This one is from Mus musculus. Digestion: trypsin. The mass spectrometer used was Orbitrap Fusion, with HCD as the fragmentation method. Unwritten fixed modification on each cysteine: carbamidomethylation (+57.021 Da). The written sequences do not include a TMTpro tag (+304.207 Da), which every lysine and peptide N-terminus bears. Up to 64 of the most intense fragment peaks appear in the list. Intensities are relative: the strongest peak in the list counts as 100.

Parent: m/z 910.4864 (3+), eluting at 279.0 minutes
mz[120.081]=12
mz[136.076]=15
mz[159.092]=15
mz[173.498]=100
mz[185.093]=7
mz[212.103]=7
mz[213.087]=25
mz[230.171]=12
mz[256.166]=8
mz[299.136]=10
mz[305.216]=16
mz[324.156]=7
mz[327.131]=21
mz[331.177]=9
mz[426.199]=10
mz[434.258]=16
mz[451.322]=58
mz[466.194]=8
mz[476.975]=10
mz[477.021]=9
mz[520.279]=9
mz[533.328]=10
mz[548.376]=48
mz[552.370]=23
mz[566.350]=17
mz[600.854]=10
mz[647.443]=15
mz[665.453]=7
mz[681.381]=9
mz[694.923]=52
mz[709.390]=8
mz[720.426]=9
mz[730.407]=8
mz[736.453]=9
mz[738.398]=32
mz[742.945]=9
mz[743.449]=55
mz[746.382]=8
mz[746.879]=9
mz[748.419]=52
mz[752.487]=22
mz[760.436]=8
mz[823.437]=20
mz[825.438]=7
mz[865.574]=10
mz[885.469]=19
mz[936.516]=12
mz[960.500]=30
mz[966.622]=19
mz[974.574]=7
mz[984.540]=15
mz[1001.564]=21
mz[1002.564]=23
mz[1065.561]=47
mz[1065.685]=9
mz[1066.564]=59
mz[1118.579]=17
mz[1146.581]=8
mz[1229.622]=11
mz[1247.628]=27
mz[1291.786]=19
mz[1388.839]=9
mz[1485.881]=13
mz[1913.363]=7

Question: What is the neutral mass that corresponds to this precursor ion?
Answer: That works out to 2728.437 Da: (m/z − 1.00728) × 3.

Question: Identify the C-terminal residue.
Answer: Residue: lysine (K).

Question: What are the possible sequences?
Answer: GM[Oxidation]SLNLEPDNVGVVVFGN[Deamidated]DK
ID confidence: very high

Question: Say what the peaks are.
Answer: 120.081 -> F immonium; 256.166 -> VGV internal; 305.216 -> cleaved tag; 327.131 -> PDN internal; 426.199 -> PDNV internal; 451.322 -> y1; 566.350 -> y2; 681.381 -> y3; 709.390 -> b4; 738.398 -> y4; 823.437 -> b5; 885.469 -> y5; 936.516 -> b6; 984.540 -> y6; 1001.564 -> b7-CH4SO; 1002.564 -> b7-CH4SO M+1; 1065.561 -> b7; 1066.564 -> b7 M+1